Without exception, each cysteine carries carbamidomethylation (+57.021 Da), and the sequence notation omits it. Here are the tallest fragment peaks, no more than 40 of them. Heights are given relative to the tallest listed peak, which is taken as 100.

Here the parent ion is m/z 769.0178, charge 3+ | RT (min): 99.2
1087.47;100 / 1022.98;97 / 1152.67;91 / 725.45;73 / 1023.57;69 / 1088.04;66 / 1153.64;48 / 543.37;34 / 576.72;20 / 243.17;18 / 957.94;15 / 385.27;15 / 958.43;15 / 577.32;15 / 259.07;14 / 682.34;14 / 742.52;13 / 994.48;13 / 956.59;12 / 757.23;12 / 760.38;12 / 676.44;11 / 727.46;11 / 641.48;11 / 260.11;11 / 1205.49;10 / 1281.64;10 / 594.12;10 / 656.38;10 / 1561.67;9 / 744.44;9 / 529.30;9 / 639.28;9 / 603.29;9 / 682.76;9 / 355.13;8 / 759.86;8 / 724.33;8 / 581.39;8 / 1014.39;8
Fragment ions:
243.17 → y2-H2O
529.30 → b5
603.29 → b11++
724.33 → b13++ or y12++
727.46 → y6-NH3
744.44 → y6
958.43 → b17++
1022.98 → b18++
1023.57 → y18++
1087.47 → b19++
1205.49 → b11
1561.67 → b14
Putative peptide: VCPATCGICSVLENPEKEEL (confidence 0.90)
Cleavages seen: 7 of 19
From protein: ShKT domain-containing protein (AB1Y20_021175, A0AB34JKS4)
Observed mass: 2304.032 Da

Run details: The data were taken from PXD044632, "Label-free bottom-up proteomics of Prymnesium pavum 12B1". The sample was obtained from Prymnesium parvum. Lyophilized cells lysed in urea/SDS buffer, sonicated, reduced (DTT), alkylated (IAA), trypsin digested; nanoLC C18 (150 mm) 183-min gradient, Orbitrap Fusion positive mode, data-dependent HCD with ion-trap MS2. Experimental condition: strain: 12B1; material: lyophilized cell pellet; extract: tryptic peptides (urea/SDS lysate). Protease: trypsin. Instrument and fragmentation method: Orbitrap Fusion, CID. Fragment m/z values are accurate only to about 0.5.